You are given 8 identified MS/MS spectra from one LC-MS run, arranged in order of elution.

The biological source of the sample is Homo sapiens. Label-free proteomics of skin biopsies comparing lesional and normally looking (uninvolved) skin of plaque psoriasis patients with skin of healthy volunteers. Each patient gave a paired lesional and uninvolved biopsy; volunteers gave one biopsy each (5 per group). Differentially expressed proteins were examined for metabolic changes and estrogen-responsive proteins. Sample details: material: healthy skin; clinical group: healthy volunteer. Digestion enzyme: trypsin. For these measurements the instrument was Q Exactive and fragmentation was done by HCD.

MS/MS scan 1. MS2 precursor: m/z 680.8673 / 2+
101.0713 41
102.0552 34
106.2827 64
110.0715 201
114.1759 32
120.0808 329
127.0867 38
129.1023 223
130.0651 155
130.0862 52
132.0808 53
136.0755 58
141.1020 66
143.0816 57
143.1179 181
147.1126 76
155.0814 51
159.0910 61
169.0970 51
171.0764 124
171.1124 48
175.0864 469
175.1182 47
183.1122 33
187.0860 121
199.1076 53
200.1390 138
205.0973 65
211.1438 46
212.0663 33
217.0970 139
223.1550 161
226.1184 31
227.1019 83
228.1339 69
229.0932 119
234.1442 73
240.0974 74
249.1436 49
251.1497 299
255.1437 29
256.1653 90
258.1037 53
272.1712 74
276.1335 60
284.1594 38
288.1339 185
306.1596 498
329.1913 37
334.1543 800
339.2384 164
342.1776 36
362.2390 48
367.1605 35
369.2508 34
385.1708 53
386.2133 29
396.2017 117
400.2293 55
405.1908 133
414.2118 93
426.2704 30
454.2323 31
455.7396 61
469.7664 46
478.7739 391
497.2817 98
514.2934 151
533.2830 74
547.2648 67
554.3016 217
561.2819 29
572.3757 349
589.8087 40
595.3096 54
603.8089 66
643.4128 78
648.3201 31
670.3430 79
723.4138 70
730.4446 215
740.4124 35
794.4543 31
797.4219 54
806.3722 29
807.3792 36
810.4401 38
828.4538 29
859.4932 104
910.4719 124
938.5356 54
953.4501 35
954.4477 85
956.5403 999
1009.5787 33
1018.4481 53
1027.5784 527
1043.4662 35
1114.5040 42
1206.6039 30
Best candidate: FWAPESAPLKSK 99%
Mods: none | Precursor error: +1.0 ppm | Cleavages seen: 9 of 11 | Specificity: one end was not made by the enzyme
Explained peaks: immonium E (102.0552) | immonium F (120.0808) | y1-H2O (129.1023) | y1-NH3 (130.0862) | internal AP-CO (141.1020) | y1 (147.1126) | immonium W (159.0910) | internal AP (169.0970) | internal PE-CO (199.1076) | internal PL (211.1438) | internal PE (227.1019) | y2 (234.1442) | a2 (306.1596) | b2 (334.1543) | internal PLK (339.2384) | y3 (362.2390) | internal APES (385.1708) | b3 (405.1908) | internal PLKS (426.2704) | y9-H2O++ (469.7664) | y9++ (478.7739) | y10++ (514.2934) | y5 (572.3757) | internal PESAPL (595.3096) | y6 (643.4128) | y7 (730.4446) | y8 (859.4932) | y9-H2O (938.5356) | y9 (956.5403) | y10 (1027.5784)

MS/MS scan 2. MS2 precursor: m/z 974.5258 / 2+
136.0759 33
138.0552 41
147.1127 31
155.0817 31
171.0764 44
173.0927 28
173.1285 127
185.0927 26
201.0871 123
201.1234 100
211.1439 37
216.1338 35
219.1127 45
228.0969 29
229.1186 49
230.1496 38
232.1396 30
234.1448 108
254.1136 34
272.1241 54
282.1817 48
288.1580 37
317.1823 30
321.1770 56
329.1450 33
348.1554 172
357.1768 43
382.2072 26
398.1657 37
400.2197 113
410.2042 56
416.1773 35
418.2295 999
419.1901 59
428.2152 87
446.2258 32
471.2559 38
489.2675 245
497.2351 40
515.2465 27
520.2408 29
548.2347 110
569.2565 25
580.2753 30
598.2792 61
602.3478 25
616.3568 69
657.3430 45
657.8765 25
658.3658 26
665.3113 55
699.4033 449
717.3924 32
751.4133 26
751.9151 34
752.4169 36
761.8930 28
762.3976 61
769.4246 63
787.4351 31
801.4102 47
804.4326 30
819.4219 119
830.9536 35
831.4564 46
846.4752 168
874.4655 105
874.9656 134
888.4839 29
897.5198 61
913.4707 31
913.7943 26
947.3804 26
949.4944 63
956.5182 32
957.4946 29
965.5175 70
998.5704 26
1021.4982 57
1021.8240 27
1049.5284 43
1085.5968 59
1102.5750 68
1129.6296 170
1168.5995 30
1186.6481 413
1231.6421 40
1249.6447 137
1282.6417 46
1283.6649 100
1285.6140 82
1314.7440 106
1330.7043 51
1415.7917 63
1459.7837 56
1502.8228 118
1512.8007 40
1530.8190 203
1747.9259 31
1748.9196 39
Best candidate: TVSSASTKGPSVFPLAPSSK 99%
Mods: none | Precursor error: +2.9 ppm | Cleavages seen: 16 of 19 | Protein match: Immunoglobulin gamma-1 heavy chain (P0DOX5) | Specificity: one end was not made by the enzyme
Explained peaks: y1 (147.1127) | internal GP (155.0817) | a2 (173.1285) | internal PS (185.0927) | b2 (201.1234) | internal PL (211.1439) | y2-H2O (216.1338) | internal TK (230.1496) | y2 (234.1448) | internal PSS-H2O (254.1136) | internal PSS (272.1241) | internal PLA (282.1817) | b3 (288.1580) | internal STK (317.1823) | y3 (321.1770) | b4-H2O (357.1768) | y4-H2O (400.2197) | y4 (418.2295) | b5-H2O (428.2152) | b5 (446.2258) | y5-H2O (471.2559) | y5 (489.2675) | b6-H2O (515.2465) | y6 (602.3478) | y13++ (657.8765) | y7 (699.4033) | y15++ (751.9151) | y15++ 13C (752.4169) | b8 (762.3976) | y16++ (787.4351) | b9-H2O (801.4102) | b9 (819.4219) | y17++ (830.9536) | y17++ 13C (831.4564) | y8 (846.4752) | y18++ (874.4655) | y18++ 13C (874.9656) | p-H2O++ (965.5175) | b12 (1102.5750) | y11 (1129.6296) | y12 (1186.6481) | b13-H2O (1231.6421) | b13 (1249.6447) | y13 (1314.7440) | y14 (1415.7917) | b15 (1459.7837) | y15 (1502.8228) | b16-H2O (1512.8007) | b16 (1530.8190) | y18 (1747.9259) | y18 13C (1748.9196)

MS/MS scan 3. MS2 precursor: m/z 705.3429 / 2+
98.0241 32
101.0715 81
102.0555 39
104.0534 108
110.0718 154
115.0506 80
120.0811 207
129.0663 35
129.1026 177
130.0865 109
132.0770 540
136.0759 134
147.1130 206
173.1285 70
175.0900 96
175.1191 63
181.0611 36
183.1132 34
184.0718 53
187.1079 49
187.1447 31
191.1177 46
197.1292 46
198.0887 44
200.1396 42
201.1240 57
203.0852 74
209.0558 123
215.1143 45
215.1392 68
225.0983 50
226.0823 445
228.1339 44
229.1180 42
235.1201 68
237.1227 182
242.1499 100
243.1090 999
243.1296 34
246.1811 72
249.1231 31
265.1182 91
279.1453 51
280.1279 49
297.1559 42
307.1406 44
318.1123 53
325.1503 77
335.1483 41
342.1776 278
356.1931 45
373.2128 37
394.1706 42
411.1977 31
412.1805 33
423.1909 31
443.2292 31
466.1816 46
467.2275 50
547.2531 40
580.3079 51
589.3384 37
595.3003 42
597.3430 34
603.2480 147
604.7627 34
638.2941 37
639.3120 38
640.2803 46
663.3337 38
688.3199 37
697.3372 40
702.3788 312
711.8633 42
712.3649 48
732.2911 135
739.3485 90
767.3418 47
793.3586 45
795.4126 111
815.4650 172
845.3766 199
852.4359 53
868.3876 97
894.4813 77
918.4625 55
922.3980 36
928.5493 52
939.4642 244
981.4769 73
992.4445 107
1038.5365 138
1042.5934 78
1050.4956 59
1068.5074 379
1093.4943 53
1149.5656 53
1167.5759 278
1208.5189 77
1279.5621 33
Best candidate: NQVSLTC[Glutathione]LVK 85%
Mods: glutathionylation on C7 | Precursor error: +1.6 ppm | Cleavages seen: 7 of 9
Explained peaks: immonium Q (101.0715) | y1-H2O (129.1026) | y1-NH3 (130.0865) | y1 (147.1130) | a2 (215.1143) | b2-H2O (225.0983) | b2-NH3 (226.0823) | b2 (243.1090) | y2 (246.1811) | b3-NH3 (325.1503) | b3 (342.1776) | b4-H2O (411.1977) | b4-NH3 (412.1805) | y9-H2O++ (639.3120) | y4 (767.3418) | y5 (868.3876) | y6 (981.4769) | y7-H2O (1050.4956) | y7 (1068.5074) | y8-H2O (1149.5656) | y8 (1167.5759)

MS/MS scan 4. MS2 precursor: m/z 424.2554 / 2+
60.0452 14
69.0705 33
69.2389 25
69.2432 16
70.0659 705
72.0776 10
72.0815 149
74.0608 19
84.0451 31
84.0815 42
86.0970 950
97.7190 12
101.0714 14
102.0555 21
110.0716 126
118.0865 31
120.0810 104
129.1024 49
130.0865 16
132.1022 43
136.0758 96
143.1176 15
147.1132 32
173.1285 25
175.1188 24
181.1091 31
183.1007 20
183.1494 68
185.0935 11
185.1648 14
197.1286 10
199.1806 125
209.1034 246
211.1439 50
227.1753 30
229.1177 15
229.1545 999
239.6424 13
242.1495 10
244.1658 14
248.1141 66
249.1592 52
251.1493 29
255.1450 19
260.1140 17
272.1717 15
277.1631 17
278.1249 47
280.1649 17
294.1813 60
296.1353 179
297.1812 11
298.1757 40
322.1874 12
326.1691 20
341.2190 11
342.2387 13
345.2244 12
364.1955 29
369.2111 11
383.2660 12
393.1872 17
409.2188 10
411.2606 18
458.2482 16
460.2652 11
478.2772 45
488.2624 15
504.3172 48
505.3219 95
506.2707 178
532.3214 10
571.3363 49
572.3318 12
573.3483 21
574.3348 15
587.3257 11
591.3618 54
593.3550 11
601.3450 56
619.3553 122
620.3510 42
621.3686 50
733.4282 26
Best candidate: HASPILPI 99%
Mods: none | Precursor error: -0.1 ppm | Cleavages seen: 6 of 7 | Protein match: Lamina-associated polypeptide 2, isoforms beta/gamma (TMPO, P42167) | Specificity: one end was not made by the enzyme
Explained peaks: immonium S (60.0452) | immonium P (70.0659) | immonium L/I (86.0970) | immonium H (110.0716) | y1 (132.1022) | a2 (181.1091) | internal SP (185.0935) | internal IL-CO (199.1806) | b2 (209.1034) | y2-H2O (211.1439) | internal IL (227.1753) | y2 (229.1545) | b3-H2O (278.1249) | internal SPI-H2O (280.1649) | b3 (296.1353) | internal SPI (298.1757) | y3 (342.2387) | internal ASPI (369.2111) | b4 (393.1872) | internal SPIL (411.2606) | a5 (478.2772) | b5-H2O (488.2624) | b5 (506.2707) | a6 (591.3618) | b6-H2O (601.3450) | b6 (619.3553)

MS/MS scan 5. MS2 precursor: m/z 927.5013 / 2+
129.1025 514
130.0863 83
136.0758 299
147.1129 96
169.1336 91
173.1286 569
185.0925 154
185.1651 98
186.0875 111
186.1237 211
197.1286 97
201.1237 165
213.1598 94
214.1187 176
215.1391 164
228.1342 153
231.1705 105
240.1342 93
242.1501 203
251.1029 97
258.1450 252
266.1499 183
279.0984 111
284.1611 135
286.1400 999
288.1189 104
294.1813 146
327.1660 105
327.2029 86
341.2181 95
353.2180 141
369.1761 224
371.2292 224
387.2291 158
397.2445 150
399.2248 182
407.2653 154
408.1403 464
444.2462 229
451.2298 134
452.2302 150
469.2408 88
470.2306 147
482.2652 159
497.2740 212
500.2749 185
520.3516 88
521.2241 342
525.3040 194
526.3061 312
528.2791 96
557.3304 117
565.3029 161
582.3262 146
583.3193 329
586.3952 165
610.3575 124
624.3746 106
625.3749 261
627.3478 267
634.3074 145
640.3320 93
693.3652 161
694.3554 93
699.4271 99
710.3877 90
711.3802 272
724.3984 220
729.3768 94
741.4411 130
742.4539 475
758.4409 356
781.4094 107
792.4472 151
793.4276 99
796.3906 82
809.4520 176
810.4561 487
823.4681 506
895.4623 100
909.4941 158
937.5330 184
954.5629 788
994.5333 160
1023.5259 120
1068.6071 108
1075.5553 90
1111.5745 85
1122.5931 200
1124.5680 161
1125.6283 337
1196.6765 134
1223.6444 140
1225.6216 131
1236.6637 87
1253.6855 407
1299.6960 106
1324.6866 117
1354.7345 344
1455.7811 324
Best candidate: ADVLTTGAGNPVGDKLNVI 99%
Mods: none | Precursor error: -0.8 ppm | Cleavages seen: 10 of 18 | Protein match: Catalase (CAT, P04040) | Specificity: one end was not made by the enzyme
Explained peaks: internal GAG (186.0875) | y2-H2O (213.1598) | y2 (231.1705) | a3 (258.1450) | b3 (286.1400) | y3-H2O (327.2029) | internal PVGD (369.1761) | a4 (371.2292) | b4 (399.2248) | b5-H2O (482.2652) | internal PVGDK (497.2740) | b5 (500.2749) | y5 (586.3952) | internal PVGDKL (610.3575) | y13++ (627.3478) | b7-H2O (640.3320) | b8 (729.3768) | y7 (758.4409) | y9-NH3 (937.5330) | y9 (954.5629) | y10 (1068.6071) | y11 (1125.6283) | y13-NH3 (1236.6637) | y13 (1253.6855) | y14 (1354.7345) | y15 (1455.7811)

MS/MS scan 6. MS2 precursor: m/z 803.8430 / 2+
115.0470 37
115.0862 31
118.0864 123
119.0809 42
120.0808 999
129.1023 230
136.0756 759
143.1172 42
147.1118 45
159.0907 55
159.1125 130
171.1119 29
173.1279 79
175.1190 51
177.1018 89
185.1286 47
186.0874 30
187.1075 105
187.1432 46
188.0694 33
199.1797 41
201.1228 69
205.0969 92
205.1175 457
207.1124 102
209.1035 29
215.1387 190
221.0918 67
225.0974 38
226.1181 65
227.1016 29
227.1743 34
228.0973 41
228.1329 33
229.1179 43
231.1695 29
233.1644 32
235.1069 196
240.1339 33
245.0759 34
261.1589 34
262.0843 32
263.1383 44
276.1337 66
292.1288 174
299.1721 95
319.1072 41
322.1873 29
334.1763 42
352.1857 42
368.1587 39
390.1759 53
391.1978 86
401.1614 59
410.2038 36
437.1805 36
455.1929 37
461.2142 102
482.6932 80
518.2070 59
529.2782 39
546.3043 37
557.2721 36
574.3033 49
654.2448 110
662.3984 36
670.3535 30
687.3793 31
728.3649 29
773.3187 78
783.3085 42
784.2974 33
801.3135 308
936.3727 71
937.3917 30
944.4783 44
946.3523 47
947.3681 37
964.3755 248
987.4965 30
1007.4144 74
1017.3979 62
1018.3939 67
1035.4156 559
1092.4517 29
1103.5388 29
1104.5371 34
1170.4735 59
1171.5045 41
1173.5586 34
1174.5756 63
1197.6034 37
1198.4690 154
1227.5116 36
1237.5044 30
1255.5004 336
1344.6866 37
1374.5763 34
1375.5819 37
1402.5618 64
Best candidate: HSGEENFYAYGFSV 99%
Mods: none | Precursor error: -1.3 ppm | Cleavages seen: 9 of 13 | Protein match: C4b-binding protein alpha chain (C4BPA, P04003) | Specificity: one end was not made by the enzyme
Explained peaks: y1 (118.0864) | immonium F (120.0808) | immonium Y (136.0756) | internal GF-CO (177.1018) | y2-H2O (187.1075) | internal GF (205.0969) | y2 (205.1175) | internal YA-CO (207.1124) | internal YG (221.0918) | b2 (225.0974) | internal YA (235.1069) | internal AYG (292.1288) | y3-H2O (334.1763) | y3 (352.1857) | internal YGF (368.1587) | y4-H2O (391.1978) | b7++ (401.1614) | internal YAYG (455.1929) | b8++ (482.6932) | b9++ (518.2070) | b6 (654.2448) | a7 (773.3187) | b7-H2O (783.3085) | b7-NH3 (784.2974) | b7 (801.3135) | b8-H2O (946.3523) | b8 (964.3755) | a9 (1007.4144) | b9-H2O (1017.3979) | b9-NH3 (1018.3939) | b9 (1035.4156) | a10 (1170.4735) | b10 (1198.4690) | b11-H2O (1237.5044) | b11 (1255.5004) | a12 (1374.5763) | a12 13C (1375.5819) | b12 (1402.5618)

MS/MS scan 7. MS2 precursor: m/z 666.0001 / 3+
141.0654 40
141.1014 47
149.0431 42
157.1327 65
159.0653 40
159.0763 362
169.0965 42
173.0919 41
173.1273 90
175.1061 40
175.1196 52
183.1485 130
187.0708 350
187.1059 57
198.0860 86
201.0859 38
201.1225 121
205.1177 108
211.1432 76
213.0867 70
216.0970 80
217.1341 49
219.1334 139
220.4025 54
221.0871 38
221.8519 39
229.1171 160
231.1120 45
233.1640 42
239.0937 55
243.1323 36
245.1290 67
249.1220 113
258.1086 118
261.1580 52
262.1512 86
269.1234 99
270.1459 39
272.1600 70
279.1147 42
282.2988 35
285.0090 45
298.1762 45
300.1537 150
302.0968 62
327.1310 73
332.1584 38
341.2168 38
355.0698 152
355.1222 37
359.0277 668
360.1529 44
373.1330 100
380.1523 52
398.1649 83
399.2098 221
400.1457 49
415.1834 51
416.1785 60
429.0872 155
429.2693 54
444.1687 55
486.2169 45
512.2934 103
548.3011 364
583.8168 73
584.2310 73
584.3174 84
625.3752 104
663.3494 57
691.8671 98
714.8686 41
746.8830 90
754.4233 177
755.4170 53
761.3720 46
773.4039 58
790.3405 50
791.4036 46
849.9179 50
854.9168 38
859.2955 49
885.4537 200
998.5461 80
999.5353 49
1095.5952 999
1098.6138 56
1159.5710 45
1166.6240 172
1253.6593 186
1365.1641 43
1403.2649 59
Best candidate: DAIDAEGASAPLMELLHSR 99%
Mods: none | Precursor error: +2.7 ppm | Cleavages seen: 15 of 18 | Protein match: Junction plakoglobin (JUP, P14923) | Specificity: one end was not made by the enzyme
Explained peaks: internal AP-CO (141.1014) | a2 (159.0763) | internal AP (169.0965) | internal AE-CO (173.0919) | y1 (175.1196) | internal PL-CO (183.1485) | b2 (187.0708) | internal GAS-H2O (198.0860) | internal AE (201.0859) | internal ID-CO (201.1225) | internal PL (211.1432) | internal GAS (216.0970) | internal ID (229.1171) | internal EL (243.1323) | y2-NH3 (245.1290) | internal AEG (258.1086) | y2 (262.1512) | a3 (272.1600) | b3 (300.1537) | internal DAEG (373.1330) | y3 (399.2098) | b4 (415.1834) | b5 (486.2169) | y4 (512.2934) | y9++ (548.3011) | y10++ (583.8168) | y10++ 13C (584.3174) | y5 (625.3752) | y14-H2O++ (746.8830) | y6 (754.4233) | y15++ (791.4036) | y7 (885.4537) | y8 (998.5461) | y9 (1095.5952) | y10 (1166.6240) | y11 (1253.6593)

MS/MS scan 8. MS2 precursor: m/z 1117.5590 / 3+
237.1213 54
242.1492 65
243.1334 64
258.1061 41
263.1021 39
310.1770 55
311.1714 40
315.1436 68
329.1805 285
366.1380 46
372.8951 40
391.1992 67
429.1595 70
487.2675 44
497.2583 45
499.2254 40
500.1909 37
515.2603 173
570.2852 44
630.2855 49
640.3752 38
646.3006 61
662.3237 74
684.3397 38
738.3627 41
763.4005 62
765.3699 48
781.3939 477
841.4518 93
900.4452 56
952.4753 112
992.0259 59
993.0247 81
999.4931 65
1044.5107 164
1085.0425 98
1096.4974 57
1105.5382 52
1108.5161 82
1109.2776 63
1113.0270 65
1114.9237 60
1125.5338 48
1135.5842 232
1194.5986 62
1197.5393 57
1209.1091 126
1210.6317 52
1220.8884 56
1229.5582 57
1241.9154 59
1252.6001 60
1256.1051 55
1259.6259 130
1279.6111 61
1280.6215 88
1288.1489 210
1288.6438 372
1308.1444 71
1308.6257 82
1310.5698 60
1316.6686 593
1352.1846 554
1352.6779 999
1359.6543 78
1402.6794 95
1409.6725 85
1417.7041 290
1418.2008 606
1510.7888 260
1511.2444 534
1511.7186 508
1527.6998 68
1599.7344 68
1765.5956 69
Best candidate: SLQWMAGGTFTGEALQYTRDQLLPPSPNNR as its M+2 isotope 90%
Mods: none | Cleavages seen: 12 of 29 | Protein match: Collagen alpha-1(VI) chain (COL6A1, P12109)
Explained peaks: internal GEA (258.1061) | b3-H2O (311.1714) | b3 (329.1805) | y7++ (391.1992) | a4 (487.2675) | b4-H2O (497.2583) | b4 (515.2603) | b5 (646.3006) | y6 (684.3397) | y7 (781.3939) | y17++ (992.0259) | y19++ (1085.0425) | y20++ (1135.5842) | y21++ (1209.1091) | y22++ (1259.6259) | y23-NH3++ (1279.6111) | y23++ (1288.1489) | y23++ 13C (1288.6438) | y24-NH3++ (1308.1444) | y24++ (1316.6686) | y25++ (1352.1846) | y25++ 13C (1352.6779) | y26++ (1417.7041) | y26++ 13C (1418.2008)